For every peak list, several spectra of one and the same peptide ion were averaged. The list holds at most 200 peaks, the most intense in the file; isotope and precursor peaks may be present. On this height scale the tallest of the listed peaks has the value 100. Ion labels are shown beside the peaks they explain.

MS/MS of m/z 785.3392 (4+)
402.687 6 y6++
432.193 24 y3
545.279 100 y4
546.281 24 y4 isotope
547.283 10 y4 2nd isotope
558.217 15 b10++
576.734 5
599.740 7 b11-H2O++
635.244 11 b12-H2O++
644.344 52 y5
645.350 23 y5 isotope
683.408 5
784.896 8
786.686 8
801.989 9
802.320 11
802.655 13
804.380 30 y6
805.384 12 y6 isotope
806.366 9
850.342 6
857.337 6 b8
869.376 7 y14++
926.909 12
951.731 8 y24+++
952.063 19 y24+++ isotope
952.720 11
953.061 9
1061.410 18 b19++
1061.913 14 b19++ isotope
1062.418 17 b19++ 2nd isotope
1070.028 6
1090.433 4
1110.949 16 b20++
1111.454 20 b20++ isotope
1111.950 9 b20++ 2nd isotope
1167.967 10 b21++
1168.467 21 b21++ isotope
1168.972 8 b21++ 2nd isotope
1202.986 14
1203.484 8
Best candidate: DGLM[+15.9949]ATHDEETANYFHGTDVNC[+57.0215]VLC[+57.0215]PR 90%
Mods: oxidation on M4, carbamidomethylation on C22 and carbamidomethylation on C25 | Chemical formula: C130H196N38O47S3 | Calculated mass: 3137.3277 Da | Intensity explained: 78% | Protein: Phospholipase D alpha 1 (PLD1, Q43270) | Location: 288-314

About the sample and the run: The sample comes from Zea mays. Fragmentation = CID.